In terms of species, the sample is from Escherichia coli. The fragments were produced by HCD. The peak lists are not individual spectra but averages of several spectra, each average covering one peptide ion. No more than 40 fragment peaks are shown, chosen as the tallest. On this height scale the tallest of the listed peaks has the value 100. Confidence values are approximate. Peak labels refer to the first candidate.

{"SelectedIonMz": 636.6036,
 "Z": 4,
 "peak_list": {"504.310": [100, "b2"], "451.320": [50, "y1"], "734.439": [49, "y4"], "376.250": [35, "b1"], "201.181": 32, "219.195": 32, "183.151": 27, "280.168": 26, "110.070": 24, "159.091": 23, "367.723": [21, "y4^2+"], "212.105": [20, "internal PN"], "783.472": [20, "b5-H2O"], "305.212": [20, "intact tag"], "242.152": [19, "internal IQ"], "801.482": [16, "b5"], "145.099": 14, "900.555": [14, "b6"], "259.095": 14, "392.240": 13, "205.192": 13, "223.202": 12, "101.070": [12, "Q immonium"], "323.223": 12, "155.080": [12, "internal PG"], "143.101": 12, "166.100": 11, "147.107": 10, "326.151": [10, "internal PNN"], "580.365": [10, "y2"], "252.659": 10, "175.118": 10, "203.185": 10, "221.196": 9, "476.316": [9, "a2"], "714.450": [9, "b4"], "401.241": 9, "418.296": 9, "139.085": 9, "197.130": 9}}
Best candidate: (+304.21)-AQPISVIQIDDPNNPGEK(+304.21)
Conf.: 0.90
PTMs: an iTRAQ 8-plex tag on the N-terminus and an iTRAQ 8-plex tag on K18; Molecular formula: C97[13C]14H183N29[15N]2O36; Intensity explained: 55%; Bonds covered: 8 of 17; Protein match: Uncharacterized protein YebY (yebY, P64506); Position in protein: 82-99